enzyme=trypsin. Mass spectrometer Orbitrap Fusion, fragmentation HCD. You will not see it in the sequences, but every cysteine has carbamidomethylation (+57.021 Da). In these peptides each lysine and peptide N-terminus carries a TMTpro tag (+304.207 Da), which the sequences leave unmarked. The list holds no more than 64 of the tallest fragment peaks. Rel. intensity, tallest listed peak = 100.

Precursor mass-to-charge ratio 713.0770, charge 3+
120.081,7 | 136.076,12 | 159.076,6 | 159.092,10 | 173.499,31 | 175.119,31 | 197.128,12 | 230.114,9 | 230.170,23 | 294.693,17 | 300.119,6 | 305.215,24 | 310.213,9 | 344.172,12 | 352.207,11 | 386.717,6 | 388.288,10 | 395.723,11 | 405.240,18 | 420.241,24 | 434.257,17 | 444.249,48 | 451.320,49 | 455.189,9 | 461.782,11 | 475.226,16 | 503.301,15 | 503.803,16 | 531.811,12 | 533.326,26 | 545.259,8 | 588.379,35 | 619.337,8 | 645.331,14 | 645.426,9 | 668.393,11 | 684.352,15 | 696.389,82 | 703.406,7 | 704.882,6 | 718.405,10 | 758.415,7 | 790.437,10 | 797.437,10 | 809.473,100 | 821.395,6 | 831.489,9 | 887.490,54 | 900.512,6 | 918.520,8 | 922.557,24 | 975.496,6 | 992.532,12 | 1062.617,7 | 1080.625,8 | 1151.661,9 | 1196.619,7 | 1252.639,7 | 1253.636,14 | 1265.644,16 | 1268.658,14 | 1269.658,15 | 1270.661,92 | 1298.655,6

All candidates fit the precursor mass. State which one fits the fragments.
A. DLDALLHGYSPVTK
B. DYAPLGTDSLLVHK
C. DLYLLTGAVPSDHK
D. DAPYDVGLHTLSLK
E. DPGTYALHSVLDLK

C, sequence DLYLLTGAVPSDHK.

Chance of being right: 0.99
Fragment annotation:
136.076 immonium Y
159.076 internal TG
197.128 internal VP
230.114 internal TGA
294.693 y2^2+
300.119 internal PSD
305.215 whole tag
352.207 y3^2+
386.717 y4-H2O^2+
395.723 y4^2+
420.241 b1
444.249 y5^2+
451.320 y1
533.326 b2
588.379 y2
668.393 a3
696.389 b3
703.406 y3
790.437 y4
809.473 b4
887.490 y5
922.557 b5
1062.617 b7-H2O
1080.625 b7
1151.661 b8